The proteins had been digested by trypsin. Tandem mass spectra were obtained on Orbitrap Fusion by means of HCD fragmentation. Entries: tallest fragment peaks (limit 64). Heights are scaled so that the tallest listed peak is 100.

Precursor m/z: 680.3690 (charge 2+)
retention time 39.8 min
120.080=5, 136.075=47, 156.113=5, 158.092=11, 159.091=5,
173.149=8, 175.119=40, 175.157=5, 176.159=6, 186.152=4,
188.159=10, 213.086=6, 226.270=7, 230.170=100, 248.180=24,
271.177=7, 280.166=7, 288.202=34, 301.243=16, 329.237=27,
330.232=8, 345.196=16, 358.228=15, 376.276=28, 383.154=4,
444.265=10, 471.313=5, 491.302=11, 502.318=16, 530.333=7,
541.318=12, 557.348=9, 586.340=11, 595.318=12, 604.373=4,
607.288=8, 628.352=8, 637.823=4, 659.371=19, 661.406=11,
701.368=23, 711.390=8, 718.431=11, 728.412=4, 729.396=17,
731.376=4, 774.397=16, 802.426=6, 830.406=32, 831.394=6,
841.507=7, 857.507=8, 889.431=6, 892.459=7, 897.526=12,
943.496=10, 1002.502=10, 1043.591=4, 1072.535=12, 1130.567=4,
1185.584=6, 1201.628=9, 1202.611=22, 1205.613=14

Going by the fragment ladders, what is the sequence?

At charge 2+, a precursor m/z of 680.3690 gives a neutral mass of 1358.723 Da.

Take water plus a proton (19.018) as the start and read the y series from the C-terminus:
y1 175.119: +156.101 = R
y2 288.202: +113.083 = L/I
y4 530.333: +242.131 = possibly E + L/I
y5 659.371: +129.038 = E
y6 774.397: +115.026 = D
y7 889.431: +115.034 = D
y8 1002.502: +113.071 = L/I
The whole peptide (MH+) lies 357.23 above the last y ion, matching Q with the terminal +229.16

b ladder from the N-terminus, baseline proton = 1.007:
b1 358.228: +357.221 = Q with the terminal +229.16
b2 471.313: +113.085 = L/I
b3 586.340: +115.027 = D
b4 701.368: +115.028 = D
b5 830.406: +129.038 = E
b6 943.496: +113.090 = L/I
b7 1072.535: +129.039 = E
Between the last b ion and the whole peptide (MH+ - H2O): 269.19 = possibly L/I + R

Matched peptide: [+229.1629]-QLDDEIELR. Calculated mass: 1358.724 Da. These steps cannot tell L from I.

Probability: 99%
Fragment assignments:
- y1, 175.119
- y2, 288.202
- y4, 530.333
- y5, 659.371
- y6, 774.397
- y7, 889.431
- y8, 1002.502
- b1, 358.228
- b2, 471.313
- b3, 586.340
- b4, 701.368
- b5, 830.406
- b6, 943.496
- b7, 1072.535
- y1-NH3, 158.092
- y2-NH3, 271.177
- a1, 330.232
- cleaved tag, 230.170